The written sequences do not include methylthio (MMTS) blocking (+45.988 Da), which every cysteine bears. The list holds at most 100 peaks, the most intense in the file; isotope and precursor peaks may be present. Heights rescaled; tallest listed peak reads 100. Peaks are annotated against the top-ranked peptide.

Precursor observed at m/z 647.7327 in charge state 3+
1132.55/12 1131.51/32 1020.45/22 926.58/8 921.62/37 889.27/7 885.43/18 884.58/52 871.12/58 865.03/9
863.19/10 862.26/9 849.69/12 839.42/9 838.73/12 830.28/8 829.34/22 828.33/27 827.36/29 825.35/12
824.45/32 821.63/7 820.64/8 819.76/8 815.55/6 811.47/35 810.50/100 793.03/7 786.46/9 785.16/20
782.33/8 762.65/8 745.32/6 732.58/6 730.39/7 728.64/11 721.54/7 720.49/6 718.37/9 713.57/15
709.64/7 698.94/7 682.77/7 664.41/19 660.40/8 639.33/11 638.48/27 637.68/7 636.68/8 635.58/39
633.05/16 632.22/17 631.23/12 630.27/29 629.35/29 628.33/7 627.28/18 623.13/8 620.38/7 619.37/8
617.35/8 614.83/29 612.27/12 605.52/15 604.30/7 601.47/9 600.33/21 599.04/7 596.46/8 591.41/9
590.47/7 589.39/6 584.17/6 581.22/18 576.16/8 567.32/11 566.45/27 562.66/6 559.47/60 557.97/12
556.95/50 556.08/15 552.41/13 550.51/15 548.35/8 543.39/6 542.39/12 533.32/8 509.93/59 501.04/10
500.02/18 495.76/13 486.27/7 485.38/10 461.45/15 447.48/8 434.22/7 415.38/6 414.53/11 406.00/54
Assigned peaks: 406.00 y7²⁺, 461.45 b9²⁺, 485.38 y4, 509.93 b10²⁺, 559.47 y10²⁺, 566.45 b11²⁺, 600.33 y5, 601.47 y5 iso1, 614.83 b12²⁺ or y17³⁺, 664.41 y12²⁺, 713.57 y6, 728.64 y13²⁺, 785.16 y14²⁺, 793.03 b15²⁺, 810.50 y7, 811.47 y7 iso1, 824.45 b8, 825.35 b8 iso1, 849.69 b16²⁺, 871.12 y16²⁺, 921.62 y17²⁺ or b9, 1131.51 b11, 1132.55 b11 iso1
Leading candidate: VTGDLKPLPPLPLDKLPK (confidence 0.99)
Modified residues: none; Chemical formula: C92H157N21O24; Theoretical neutral mass: 1940.1710 Da; Intensity explained: 42%; Bonds covered: 13 of 17; Taxon: Bemisia tabaci; Observed mass: 1940.176 Da; Order not fixed by the main ion series: V1-T2, G3-D4, P7-L8, P17-K18

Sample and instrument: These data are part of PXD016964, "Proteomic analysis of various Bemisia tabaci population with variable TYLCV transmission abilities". This sample is of Bemisia tabaci origin. Peptides were generated by digestion with trypsin. MS instrument: LTQ Orbitrap Velos. Fragment m/z values are accurate only to about 0.5.